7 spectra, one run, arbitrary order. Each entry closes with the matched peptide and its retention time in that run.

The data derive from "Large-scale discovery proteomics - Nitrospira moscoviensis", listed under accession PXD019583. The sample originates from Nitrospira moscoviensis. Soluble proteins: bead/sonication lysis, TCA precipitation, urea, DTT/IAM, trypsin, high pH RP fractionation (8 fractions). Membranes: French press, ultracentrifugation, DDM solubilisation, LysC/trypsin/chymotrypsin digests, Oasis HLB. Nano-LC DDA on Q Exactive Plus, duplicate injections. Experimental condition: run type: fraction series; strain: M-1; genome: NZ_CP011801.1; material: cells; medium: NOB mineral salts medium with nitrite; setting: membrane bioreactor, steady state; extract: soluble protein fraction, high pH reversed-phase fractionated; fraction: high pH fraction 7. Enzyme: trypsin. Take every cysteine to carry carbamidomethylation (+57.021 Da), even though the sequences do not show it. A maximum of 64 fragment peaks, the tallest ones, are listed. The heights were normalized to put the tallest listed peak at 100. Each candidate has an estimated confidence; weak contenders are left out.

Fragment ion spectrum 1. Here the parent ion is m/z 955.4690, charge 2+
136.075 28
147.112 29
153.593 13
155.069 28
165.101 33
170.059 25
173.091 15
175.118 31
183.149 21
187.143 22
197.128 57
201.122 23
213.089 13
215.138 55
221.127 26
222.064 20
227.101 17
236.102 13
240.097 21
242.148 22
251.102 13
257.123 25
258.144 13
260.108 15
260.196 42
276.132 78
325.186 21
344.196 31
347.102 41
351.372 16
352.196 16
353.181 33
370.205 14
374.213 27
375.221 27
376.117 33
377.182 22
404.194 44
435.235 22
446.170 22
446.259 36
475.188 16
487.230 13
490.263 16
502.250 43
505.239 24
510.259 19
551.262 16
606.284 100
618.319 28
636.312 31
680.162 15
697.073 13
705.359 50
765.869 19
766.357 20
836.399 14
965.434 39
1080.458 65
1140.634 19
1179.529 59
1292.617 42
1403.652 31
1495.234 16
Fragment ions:
147.112	y1 +K
260.196	y2 +L
375.221	y3 +D
446.259	y4 +A
606.284	y5 +C
705.359	y6 +V
836.399	y7 +M
965.434	y8 +E
1080.458	y9 +D
1179.529	y10 +V
1292.617	y11 +L
215.138	b2 +IT
490.263	b4 +FQ
618.319	b5 +Q
1403.652	y12-NH3
765.869	y13-H2O++
766.357	y13-NH3++
197.128	b2-H2O
344.196	b3-H2O
187.143	a2
242.148	internal QL
257.123	internal QQ
276.132	internal FQ
347.102	internal CAD
370.205	internal QQL
376.117	internal DEM
377.182	internal TFQ
446.170	internal VCAD
505.239	internal TFQQ
Candidate: ITFQQLVDEMVCADLK
Confidence: very strong, 99%
Eluted at 104.3 min

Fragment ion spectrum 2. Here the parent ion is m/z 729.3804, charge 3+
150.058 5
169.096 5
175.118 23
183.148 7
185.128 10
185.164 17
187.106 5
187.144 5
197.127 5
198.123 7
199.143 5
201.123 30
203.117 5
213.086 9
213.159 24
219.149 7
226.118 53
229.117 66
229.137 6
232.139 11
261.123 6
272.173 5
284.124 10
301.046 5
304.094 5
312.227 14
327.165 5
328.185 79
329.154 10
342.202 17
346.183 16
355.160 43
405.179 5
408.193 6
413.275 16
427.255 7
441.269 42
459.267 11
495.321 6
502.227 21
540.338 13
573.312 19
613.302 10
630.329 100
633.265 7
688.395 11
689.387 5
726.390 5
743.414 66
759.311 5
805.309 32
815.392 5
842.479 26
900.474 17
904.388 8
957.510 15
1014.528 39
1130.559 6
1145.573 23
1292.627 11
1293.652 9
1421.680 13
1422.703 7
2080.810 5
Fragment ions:
175.118	y1 +R
232.139	y2 +G
346.183	y3 +N
459.267	y4 +L
573.312	y5 +N
630.329	y6 +G
743.414	y7 +I
842.479	y8 +V
957.510	y9 +D
1014.528	y10 +G
1145.573	y11 +M
1292.627	y12 +F
1421.680	y13 +E
229.117	b2 +VE
328.185	b3 +V
441.269	b4 +L
540.338	b5 +V
329.154	y3-NH3
613.302	y6-NH3
726.390	y7-NH3
815.392	y15-NH3++
201.123	a2
413.275	a4
185.164	internal VL-CO
197.127	internal VP
198.123	internal PQ-CO
213.159	internal VL
226.118	internal PQ
304.094	internal MGD
312.227	internal VLV
342.202	internal EVL
355.160	internal PQE
502.227	internal PQEF
633.265	internal PQEFM
Candidate: VEVLVPQEFMGDVIGNLNGR
Confidence: very strong, 99%
Eluted at 102.1 min

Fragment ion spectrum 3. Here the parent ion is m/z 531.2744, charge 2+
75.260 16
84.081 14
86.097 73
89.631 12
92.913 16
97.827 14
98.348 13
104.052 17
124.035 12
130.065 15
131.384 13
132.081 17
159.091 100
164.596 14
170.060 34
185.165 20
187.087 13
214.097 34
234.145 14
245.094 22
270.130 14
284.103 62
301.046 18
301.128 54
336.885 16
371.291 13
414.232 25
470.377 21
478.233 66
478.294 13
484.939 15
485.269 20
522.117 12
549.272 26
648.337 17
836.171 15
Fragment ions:
234.145	y2 +SK
478.233	y4 +PM[Oxidation]
549.272	y5 +A
648.337	y6 +V
301.128	b2 +WN
414.232	y4-CH4SO
485.269	y5-CH4SO
284.103	b2-NH3
245.094	internal PM[Oxidation]
84.081	immonium K-NH3
86.097	immonium L/I
104.052	immonium M
159.091	immonium W
Candidate: WNLVAPM[Oxidation]SK
Confidence: very strong, 99%
Eluted at 43.7 min

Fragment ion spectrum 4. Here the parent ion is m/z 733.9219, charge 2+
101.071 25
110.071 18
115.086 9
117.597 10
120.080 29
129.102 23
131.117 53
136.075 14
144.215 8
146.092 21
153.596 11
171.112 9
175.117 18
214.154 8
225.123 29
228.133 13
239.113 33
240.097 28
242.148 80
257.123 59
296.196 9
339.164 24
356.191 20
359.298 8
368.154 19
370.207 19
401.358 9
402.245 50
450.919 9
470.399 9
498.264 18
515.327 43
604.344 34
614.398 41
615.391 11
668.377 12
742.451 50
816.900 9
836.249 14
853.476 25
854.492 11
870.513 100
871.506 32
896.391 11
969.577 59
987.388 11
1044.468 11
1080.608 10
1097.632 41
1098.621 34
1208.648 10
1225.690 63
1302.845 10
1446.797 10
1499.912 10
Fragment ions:
175.117	y1 +R
402.245	y4 +GGL
515.327	y5 +I
614.398	y6 +V
742.451	y7 +Q
870.513	y8 +Q
969.577	y9 +V
1097.632	y10 +Q
1225.690	y11 +Q
242.148	b2 +LQ
370.207	b3 +Q
498.264	b4 +Q
853.476	y8-NH3
1080.608	y10-NH3
225.123	b2-NH3
214.154	a2
171.112	internal IG
228.133	internal QV
257.123	internal QQ
356.191	internal QQV
101.071	immonium Q
Candidate: LQQQVQQVIGGLR
Confidence: very strong, 99%
Eluted at 58.1 min

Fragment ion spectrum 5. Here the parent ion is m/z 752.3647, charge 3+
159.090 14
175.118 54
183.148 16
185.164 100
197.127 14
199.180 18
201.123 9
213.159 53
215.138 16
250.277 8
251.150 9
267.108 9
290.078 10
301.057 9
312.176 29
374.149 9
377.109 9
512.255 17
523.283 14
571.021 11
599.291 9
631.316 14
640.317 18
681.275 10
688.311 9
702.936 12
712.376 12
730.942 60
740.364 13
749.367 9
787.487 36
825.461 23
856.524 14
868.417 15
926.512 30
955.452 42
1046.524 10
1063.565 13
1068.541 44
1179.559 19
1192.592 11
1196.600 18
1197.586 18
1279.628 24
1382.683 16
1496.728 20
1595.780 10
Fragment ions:
175.118	y1 +R
312.176	y2 +H
512.255	y4 +AE
640.317	y5 +Q
868.417	y7 +DL
955.452	y8 +S
1068.541	y9 +L
1196.600	y10 +Q
1382.683	y11 +W
1496.728	y12 +N
1595.780	y13 +V
213.159	b2 +LV
1179.559	y10-NH3
740.364	y12-NH3++
185.164	a2
201.123	internal LS
267.108	internal EH
290.078	internal EC
374.149	internal CVN
377.109	internal SEC
159.090	immonium W
Candidate: LVASECVNWQLSDLQAEHR
Confidence: very strong, 99%
Eluted at 67.8 min

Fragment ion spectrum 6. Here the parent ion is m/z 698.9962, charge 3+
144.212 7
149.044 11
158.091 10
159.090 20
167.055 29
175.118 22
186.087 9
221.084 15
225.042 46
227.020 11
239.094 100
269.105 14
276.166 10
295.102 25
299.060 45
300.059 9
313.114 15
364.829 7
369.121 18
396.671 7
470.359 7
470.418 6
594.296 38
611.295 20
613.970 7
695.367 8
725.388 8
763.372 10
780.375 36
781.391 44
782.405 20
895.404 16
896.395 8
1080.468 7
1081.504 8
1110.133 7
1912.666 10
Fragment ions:
175.118	y1 +R
276.166	y2 +T
594.296	y5 +GFN
780.375	y6 +W
895.404	y7 +D
1080.468	y9 +NA
269.105	b2 +HM
611.295	b6
781.391	b8 +IG
158.091	y1-NH3
159.090	immonium W
Candidate: HMLTAGIGYANADWGFNTR
Confidence: very strong, 99%
Eluted at 75.2 min

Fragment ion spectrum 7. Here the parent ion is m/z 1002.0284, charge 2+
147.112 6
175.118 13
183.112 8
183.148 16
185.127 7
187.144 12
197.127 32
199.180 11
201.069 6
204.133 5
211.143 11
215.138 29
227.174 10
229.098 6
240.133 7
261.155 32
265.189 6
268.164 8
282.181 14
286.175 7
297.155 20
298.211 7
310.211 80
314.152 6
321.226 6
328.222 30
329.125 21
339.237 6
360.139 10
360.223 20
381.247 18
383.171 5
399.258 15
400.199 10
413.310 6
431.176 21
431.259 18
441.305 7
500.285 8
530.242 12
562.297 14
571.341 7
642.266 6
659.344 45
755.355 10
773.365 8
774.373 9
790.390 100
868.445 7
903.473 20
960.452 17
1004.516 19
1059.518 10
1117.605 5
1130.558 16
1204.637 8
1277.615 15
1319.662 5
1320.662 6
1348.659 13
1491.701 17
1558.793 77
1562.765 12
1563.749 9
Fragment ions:
147.112	y1 +K
204.133	y2 +G
261.155	y3 +G
360.223	y4 +V
431.259	y5 +A
562.297	y6 +M
790.390	y8 +PM
903.473	y9 +L
1004.516	y10 +T
1117.605	y11 +L
1204.637	y12 +S
1319.662	y13 +D
1491.701	y15 +GD
215.138	b2 +LT
328.222	b3 +L
441.305	b4 +L
773.365	y8-NH3
197.127	b2-H2O
310.211	b3-H2O
187.144	a2
413.310	a4
183.148	internal LP-CO
185.127	internal LA
199.180	internal LL-CO
211.143	internal LP
227.174	internal LL
229.098	internal PM
298.211	internal LLA
360.139	internal PMM
399.258	internal TLLA
431.176	internal DDSL
530.242	internal PMMAV
1320.662	y13 M+1
Candidate: LTLLAGDDSLTLPMMAVGGK
Confidence: very strong, 99%
Looks chimeric with: AGMSVPIAFAVWDGANIER, charge 2, m/z 1002.50; its peaks: y1 175.118, y6 659.344, y7 774.373, y8 960.452, y9 1059.518, y10 1130.558, y11 1277.615, y12 1348.659, y14 1558.793
Eluted at 100.5 min